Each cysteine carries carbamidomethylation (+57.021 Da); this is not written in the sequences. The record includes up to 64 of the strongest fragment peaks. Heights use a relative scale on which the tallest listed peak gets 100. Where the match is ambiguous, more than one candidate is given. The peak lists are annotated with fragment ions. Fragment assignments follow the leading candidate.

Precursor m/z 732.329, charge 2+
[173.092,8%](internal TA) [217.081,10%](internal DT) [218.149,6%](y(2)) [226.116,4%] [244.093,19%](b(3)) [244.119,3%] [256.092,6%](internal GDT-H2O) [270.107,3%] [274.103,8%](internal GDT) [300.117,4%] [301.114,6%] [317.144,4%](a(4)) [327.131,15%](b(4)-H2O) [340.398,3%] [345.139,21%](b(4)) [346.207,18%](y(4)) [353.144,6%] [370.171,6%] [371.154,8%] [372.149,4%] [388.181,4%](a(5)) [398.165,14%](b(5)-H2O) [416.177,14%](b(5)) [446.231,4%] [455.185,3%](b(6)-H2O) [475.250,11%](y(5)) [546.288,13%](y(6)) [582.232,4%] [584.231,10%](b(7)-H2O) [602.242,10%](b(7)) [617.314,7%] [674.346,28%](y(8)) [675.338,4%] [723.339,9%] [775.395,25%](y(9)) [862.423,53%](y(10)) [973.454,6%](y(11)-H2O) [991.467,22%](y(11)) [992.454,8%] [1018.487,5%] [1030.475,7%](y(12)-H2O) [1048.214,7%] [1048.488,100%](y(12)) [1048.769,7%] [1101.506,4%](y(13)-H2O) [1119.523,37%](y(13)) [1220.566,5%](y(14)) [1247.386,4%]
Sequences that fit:
1. AGDTAGESTGAAEGAAK (secure, 99%)
Molecular formula: C57H94N18O27 | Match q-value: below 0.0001 | Protein: Brain abundant, membrane attached signal protein 1 (LOC113833947, A0A8C2LTY0) | Residues: 127-143 | Organism: Cricetulus griseus

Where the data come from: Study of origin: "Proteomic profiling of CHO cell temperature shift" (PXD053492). This one is from Cricetulus griseus. Sample details: strain: CHO-K1 (monoclonal antibody producing); material: cells; medium: SFM-II; treatment: temperature shift to 31 °C. The protease used was trypsin. The spectra come from Orbitrap Eclipse, and fragmentation was by HCD.